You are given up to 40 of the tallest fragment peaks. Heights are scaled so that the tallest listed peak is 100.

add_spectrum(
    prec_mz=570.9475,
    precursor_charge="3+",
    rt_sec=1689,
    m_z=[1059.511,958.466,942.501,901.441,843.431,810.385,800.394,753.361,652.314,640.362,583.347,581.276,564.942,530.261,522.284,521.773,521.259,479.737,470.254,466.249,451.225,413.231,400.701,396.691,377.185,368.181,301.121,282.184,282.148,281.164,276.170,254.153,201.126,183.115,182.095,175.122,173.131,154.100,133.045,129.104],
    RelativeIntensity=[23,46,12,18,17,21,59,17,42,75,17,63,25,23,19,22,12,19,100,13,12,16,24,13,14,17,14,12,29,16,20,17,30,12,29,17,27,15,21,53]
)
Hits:
- QAVAND(-h2o)ATGTC(cam)GIGHTR (favoured, 70%)
- QAVANDAT(-h2o)GTC(cam)GIGHTR (outside chance, 10%)
From protein: Glutamine--fructose-6-phosphate aminotransferase [isomerizing] (glmS, A0A2X0QFP9)
Location: 57-73
Species: Brochothrix thermosphacta
What each peak is (top candidate): 175.122 y1; 276.170 y2; 413.231 y3; 470.254 y4; 640.362 y6; 800.394 y7; 400.701 y7(2+); 901.441 y8; 451.225 y8(2+); 958.466 y9; 479.737 y9(2+); 1059.511 y10; 530.261 y10(2+); 581.276 b6; 652.314 b7; 753.361 b8; 810.385 b9; 521.259 y10-18(2+); 182.095 b2-18; 281.164 b3-18; 282.148 b3-17; 466.249 b5-18; 564.942 prec-18(3+); 133.045 C(cam) immonium

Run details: Sample conditions: material: bacterial cells; medium: meat simulation medium; time: exponential growth phase. enzyme=trypsin. The instrument in this experiment was Q Exactive HF-X; ions were fragmented by HCD.